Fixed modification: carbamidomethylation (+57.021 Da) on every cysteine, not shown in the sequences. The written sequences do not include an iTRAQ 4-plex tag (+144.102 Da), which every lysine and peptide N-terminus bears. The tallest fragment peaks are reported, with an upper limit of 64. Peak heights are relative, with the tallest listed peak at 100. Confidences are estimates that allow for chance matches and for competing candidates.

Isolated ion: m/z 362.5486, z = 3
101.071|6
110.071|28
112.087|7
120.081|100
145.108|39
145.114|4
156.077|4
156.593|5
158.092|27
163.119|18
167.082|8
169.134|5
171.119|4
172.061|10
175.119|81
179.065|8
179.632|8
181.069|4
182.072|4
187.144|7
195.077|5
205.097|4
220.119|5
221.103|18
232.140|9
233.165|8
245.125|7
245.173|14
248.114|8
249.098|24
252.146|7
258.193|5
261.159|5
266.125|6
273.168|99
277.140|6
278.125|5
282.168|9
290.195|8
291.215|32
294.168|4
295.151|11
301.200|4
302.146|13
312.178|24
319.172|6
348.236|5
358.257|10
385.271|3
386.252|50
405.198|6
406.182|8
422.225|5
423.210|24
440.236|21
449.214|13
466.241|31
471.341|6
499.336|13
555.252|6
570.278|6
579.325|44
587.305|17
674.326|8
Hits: {"QILFQHR": "99%"}
Formula: C47[13C]3H80N15[15N]O11 | Calculated mass: 1084.6263 Da | Mass error: -2.2 ppm | Share of listed intensity explained: 62% | Protein match: E3 UFM1-protein ligase 1 (Ufl1, Q8CCJ3) | Location: 662-668 | Neutral mass: 1084.624 Da
Annotated peaks: 101.071: imm Q; 110.071: imm H; 112.087: imm R-NH3; 120.081: imm F; 145.108: tag ion; 156.593: y2++; 158.092: y1-NH3; 175.119: y1; 233.165: internal-LF-CO; 245.173: a1; 261.159: internal-LF; 266.125: internal-QH; 273.168: b1; 294.168: y2-H2O; 295.151: y2-NH3; 312.178: y2; 358.257: a2; 386.252: b2; 422.225: y3-H2O; 423.210: y3-NH3; 440.236: y3; 471.341: a3; 499.336: b3; 570.278: y4-NH3; 587.305: y4

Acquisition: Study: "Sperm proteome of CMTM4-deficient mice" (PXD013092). Sampled organism(s): Mus musculus. Experimental condition: material: sperm; itraq mix: Cmtm4 knockout and wild type. Enzymatic digestion was performed using trypsin. Acquired on Q Exactive.